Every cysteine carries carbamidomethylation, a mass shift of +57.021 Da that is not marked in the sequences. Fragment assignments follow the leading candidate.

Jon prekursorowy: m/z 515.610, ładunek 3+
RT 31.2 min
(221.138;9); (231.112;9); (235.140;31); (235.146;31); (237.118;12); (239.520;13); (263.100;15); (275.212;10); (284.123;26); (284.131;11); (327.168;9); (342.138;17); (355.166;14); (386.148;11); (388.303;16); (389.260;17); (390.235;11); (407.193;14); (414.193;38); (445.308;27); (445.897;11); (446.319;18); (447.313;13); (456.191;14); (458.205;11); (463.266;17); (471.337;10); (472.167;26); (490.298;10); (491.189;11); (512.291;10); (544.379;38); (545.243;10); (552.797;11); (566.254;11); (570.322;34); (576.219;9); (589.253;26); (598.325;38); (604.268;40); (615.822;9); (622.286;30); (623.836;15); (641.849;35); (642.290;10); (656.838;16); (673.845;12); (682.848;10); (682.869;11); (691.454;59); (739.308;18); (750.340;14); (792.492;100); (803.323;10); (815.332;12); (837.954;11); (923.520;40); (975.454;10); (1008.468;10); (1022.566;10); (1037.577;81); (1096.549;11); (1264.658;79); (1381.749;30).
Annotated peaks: a2 = 235.15, y2 = 275.21, b4 = 407.19, y4 = 445.31, y5 = 544.38, y11(2+) = 598.33, b6-18 = 604.27, b6 = 622.29, y12(2+) = 641.85, y13-17(2+) = 682.87, y6 = 691.45, y7 = 792.49, y9 = 1037.58, y12-18 = 1264.66, y13 = 1381.75
Best candidate: YVSGTNMTFVGLKK [0.99]
Chemical formula: C70H113N17O20S
Bonds covered: 11 of 13
Protein's organism: Caulobacter vibrioides

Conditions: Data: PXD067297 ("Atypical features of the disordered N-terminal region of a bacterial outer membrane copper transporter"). Source species: Caulobacter vibrioides NA1000. Experimental condition: strain: NA1000; medium: PYE. Protease used: trypsin. Note that the instrument was timsTOF Pro.